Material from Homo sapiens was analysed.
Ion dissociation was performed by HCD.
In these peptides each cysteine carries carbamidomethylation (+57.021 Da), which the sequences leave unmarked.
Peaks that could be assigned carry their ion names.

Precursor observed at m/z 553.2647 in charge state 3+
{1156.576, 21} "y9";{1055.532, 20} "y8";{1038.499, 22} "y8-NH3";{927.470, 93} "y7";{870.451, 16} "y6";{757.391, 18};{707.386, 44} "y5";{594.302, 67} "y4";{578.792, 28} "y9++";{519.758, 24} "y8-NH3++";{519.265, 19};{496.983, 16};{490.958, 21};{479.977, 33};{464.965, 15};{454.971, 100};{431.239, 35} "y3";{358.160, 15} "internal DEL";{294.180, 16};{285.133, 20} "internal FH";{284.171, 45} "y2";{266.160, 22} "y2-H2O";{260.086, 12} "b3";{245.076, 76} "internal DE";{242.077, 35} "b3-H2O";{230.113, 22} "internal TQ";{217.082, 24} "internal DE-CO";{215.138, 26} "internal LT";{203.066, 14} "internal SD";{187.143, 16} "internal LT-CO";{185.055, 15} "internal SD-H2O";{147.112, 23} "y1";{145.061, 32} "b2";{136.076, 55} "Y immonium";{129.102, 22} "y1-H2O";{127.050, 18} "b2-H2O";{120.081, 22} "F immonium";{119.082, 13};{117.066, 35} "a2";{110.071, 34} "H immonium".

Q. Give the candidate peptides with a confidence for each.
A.
#1 GSDELTQGYIYFHK 99%